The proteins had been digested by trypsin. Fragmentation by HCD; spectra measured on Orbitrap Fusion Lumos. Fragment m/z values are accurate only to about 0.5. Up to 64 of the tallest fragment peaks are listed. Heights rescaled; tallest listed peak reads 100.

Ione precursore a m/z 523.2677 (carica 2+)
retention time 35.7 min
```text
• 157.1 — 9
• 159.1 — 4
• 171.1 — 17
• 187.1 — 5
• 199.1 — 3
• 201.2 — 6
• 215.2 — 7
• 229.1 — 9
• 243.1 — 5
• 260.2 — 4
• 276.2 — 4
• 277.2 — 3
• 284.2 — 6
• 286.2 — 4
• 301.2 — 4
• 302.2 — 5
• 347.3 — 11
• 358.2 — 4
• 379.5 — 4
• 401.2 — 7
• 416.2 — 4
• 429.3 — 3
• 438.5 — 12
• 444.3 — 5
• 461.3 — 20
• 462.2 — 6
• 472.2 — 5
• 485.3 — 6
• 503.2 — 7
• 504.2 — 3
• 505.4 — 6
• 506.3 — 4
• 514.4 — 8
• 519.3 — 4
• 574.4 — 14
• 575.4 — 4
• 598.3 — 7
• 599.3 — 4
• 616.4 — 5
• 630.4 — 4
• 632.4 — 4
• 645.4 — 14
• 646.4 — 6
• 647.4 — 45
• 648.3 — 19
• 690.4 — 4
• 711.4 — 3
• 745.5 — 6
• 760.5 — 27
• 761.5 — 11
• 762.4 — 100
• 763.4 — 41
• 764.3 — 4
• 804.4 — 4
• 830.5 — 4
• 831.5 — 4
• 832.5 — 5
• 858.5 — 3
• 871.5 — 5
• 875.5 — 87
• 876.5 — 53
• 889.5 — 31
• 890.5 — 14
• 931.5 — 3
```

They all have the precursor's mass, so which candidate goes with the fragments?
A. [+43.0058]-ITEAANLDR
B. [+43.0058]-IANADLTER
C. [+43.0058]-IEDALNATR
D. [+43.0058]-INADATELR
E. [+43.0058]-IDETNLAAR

Best fit: C

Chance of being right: 90%
Matched peaks: 889.5 is y8; 760.5 is y7; 461.3 is y4; 574.4 is y5; 645.4 is y6; 890.5 is y8 M+1; 761.5 is y7 M+1; 347.3 is y3; 157.1 is b1; 514.4 is parent-H2O²⁺; 401.2 is b3; 646.4 is y6 M+1; 462.2 is y4 M+1; 472.2 is b4; 575.4 is y5 M+1; 286.2 is b2; 276.2 is y2